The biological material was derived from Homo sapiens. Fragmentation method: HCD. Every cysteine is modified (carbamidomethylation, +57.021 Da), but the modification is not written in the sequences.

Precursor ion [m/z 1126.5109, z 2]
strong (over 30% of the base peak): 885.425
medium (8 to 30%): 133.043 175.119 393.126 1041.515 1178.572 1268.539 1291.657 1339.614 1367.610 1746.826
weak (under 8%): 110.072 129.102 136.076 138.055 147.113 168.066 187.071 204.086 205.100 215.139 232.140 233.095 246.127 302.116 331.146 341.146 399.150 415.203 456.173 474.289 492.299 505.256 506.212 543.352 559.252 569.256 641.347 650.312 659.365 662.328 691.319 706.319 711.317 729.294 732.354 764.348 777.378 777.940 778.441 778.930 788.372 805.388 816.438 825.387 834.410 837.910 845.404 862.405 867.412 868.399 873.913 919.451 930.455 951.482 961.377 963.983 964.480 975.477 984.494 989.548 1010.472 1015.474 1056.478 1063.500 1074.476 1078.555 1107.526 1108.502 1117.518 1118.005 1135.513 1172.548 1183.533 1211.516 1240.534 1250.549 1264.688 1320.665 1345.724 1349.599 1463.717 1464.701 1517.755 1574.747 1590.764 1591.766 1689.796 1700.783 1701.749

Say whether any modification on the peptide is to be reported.
None.

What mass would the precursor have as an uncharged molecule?
Taking the proton mass 1.00728 off the m/z and then multiplying by 2 gives 2251.007 Da.

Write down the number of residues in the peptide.
21 residues.

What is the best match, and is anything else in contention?
* TMCIGPEGDLHGVPPGECAVR (0.99)

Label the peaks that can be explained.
{"175.119": "y1", "505.256": "y4", "691.319": "y6", "788.372": "y7", "885.425": "y8", "984.494": "y9", "1041.515": "y10", "1178.572": "y11", "1291.657": "y12", "1463.717": "y14", "732.354": "y14 2+", "1689.796": "y16", "845.404": "y16 2+", "1746.826": "y17", "873.913": "y17 2+", "930.455": "y18 2+", "1010.472": "y19 2+", "233.095": "b2", "393.126": "b3", "506.212": "b4", "961.377": "b9", "1211.516": "b11", "1268.539": "b12", "1367.610": "b13", "867.412": "y8-H2O", "868.399": "y8-NH3", "1574.747": "y15-H2O", "1349.599": "b13-H2O", "205.100": "a2", "1339.614": "a13", "1117.518": "precursor-H2O 2+", "1118.005": "precursor-NH3 2+", "187.071": "internal-EG", "331.146": "internal-CIG", "341.146": "internal-GPEG", "399.150": "internal-PEGD", "110.072": "imm(H)", "133.043": "imm(C(cam))"}

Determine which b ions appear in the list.
b2, b3, b4, b9, b11, b12 and b13.

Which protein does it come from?
Betaine--homocysteine S-methyltransferase 1 (BHMT, Q93088), residues 184 to 204.

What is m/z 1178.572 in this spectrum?
What appears at m/z 1178.572 is y11, namely the last 11 residues (HGVPPGECAVR), charge 1+.